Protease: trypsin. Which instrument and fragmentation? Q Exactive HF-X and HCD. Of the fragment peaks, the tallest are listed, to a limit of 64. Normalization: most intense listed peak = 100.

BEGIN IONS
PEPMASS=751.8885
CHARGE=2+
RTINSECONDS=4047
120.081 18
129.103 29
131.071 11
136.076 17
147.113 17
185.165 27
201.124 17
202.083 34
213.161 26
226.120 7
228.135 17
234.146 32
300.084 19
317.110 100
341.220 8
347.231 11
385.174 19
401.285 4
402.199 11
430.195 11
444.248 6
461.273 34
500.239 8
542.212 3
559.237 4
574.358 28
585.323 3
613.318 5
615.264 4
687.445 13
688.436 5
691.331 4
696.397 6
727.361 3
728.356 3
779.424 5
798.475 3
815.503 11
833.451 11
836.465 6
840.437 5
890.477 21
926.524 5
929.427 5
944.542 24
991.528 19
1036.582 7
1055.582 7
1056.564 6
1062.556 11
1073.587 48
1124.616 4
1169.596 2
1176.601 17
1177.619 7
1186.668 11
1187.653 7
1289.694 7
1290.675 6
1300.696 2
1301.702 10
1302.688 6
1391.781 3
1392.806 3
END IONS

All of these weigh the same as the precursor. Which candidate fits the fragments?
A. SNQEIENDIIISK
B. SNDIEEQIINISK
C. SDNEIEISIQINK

Option B. Count of matched b and y ions: 6 for A, 16 for B and 7 for C.

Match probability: 0.99
Peak assignments: y1-H2O = 129.103 | y1 = 147.113 | int(IS) = 201.124 | b2 = 202.083 | int(IN) = 228.135 | y2 = 234.146 | b3-NH3 = 300.084 | b3 = 317.110 | int(IIN) = 341.220 | y3 = 347.231 | a4 = 402.199 | b4 = 430.195 | y4-NH3 = 444.248 | y4 = 461.273 | int(IEEQ) = 500.239 | b5-NH3 = 542.212 | b5 = 559.237 | y5 = 574.358 | y10-NH3++ = 585.323 | y6 = 687.445 | y7-NH3 = 798.475 | y7 = 815.503 | b8 = 929.427 | y8 = 944.542 | y9-H2O = 1055.582 | y9-NH3 = 1056.564 | y9 = 1073.587 | y10 = 1186.668 | y11 = 1301.702
Further peaks fit a co-eluting peptide: VIINATGPYGDIIR [z=2] - b2 = 213.161 | y3 = 401.285 | y7 = 833.451 | y8 = 890.477 | y9 = 991.528 | y10 = 1062.556 | y11 = 1176.601 | y12 = 1289.694